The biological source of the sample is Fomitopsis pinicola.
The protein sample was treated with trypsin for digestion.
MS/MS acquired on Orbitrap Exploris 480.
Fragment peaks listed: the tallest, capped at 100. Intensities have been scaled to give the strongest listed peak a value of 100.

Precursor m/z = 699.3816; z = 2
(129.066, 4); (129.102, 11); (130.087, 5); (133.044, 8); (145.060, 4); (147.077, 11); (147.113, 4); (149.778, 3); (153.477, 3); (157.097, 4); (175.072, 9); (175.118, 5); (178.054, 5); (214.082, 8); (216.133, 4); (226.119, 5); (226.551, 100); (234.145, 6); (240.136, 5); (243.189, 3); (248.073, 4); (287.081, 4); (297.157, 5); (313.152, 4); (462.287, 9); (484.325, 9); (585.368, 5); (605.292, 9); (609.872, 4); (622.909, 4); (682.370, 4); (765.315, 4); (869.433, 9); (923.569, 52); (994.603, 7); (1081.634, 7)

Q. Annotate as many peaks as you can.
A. 175.118 = y1, 484.325 = y4, 585.368 = y5, 923.569 = y8, 462.287 = y8++, 994.603 = y9, 1081.634 = y10, 157.097 = b2, 129.102 = a2, 297.157 = int. APQ, 133.044 = imm C(cam)

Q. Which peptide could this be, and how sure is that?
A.
1. VGC[Carbamidomethyl]SAPQLTPVLR - 99%

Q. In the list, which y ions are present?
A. y1, y4, y5, y8, y9 and y10.

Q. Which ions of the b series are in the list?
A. b2.